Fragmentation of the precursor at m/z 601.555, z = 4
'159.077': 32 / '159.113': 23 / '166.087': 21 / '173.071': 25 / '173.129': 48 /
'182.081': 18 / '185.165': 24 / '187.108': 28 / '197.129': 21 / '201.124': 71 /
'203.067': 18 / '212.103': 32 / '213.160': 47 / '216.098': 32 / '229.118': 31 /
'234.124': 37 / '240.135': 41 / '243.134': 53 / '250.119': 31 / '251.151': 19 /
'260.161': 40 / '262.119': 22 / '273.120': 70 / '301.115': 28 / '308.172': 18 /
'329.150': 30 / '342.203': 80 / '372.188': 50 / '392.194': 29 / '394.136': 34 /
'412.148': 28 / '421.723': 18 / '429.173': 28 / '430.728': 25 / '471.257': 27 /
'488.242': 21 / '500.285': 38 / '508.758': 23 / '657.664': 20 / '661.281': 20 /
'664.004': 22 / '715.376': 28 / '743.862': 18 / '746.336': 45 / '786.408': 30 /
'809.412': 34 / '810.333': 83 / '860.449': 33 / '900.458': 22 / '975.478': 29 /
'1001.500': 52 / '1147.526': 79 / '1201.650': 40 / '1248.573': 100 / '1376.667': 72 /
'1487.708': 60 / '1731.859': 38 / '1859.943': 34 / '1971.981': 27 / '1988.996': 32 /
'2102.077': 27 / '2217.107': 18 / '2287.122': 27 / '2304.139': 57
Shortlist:
1) VSDLEKNIQKTGDDEKRADEL: very strong, 99%
Calculated mass: 2402.1925 Da | Source protein: Nuclear anchorage protein 1 (anc-1, Q9N4M4) | Organism: Caenorhabditis elegans | Neutral mass: 2402.191 Da | Residues whose order the peaks leave open: I8-Q9, G12-D13, E15-L21
Peak labels:
'159.077': 32 = ? / '159.113': 23 = a2 / '166.087': 21 = ? / '173.071': 25 = ? / '173.129': 48 = ? /
'182.081': 18 = ? / '185.165': 24 = ? / '187.108': 28 = b2 / '197.129': 21 = ? / '201.124': 71 = ? /
'203.067': 18 = ? / '212.103': 32 = ? / '213.160': 47 = ? / '216.098': 32 = ? / '229.118': 31 = ? /
'234.124': 37 = ? / '240.135': 41 = ? / '243.134': 53 = y2-H2O / '250.119': 31 = ? / '251.151': 19 = ? /
'260.161': 40 = ? / '262.119': 22 = ? / '273.120': 70 = ? / '301.115': 28 = ? / '308.172': 18 = ? /
'329.150': 30 = ? / '342.203': 80 = ? / '372.188': 50 = internal-EKN / '392.194': 29 = ? / '394.136': 34 = ? /
'412.148': 28 = ? / '421.723': 18 = y7-H2O 2+ / '429.173': 28 = ? / '430.728': 25 = y7 2+ / '471.257': 27 = ? /
'488.242': 21 = y8 2+ / '500.285': 38 = ? / '508.758': 23 = ? / '657.664': 20 = ? / '661.281': 20 = ? /
'664.004': 22 = ? / '715.376': 28 = ? / '743.862': 18 = y13-H2O 2+ / '746.336': 45 = ? / '786.408': 30 = b7 /
'809.412': 34 = y14 2+ / '810.333': 83 = ? / '860.449': 33 = y7 / '900.458': 22 = ? / '975.478': 29 = y8 /
'1001.500': 52 = ? / '1147.526': 79 = y10 / '1201.650': 40 = ? / '1248.573': 100 = y11 / '1376.667': 72 = y12 /
'1487.708': 60 = y13-NH3 / '1731.859': 38 = y15 / '1859.943': 34 = y16 / '1971.981': 27 = y17-NH3 / '1988.996': 32 = y17 /
'2102.077': 27 = y18 / '2217.107': 18 = y19 / '2287.122': 27 = y20-NH3 / '2304.139': 57 = y20

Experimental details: The material is from Caenorhabditis elegans. Sample conditions: strain: syp-4::ha(ie29); gfp::cosa-1(meIs8); genotype: HA-tagged SYP-4, GFP-tagged COSA-1; material: meiotic nuclei from germline; time: young adult (48 hours after L1); medium: peptone-enriched nematode growth medium with E. coli OP50; treatment: bait: anti-HA antibody (SYP-4::HA); extract: anti-HA immunoprecipitation, in-gel digestion. Peptides were generated by digestion with chymotrypsin.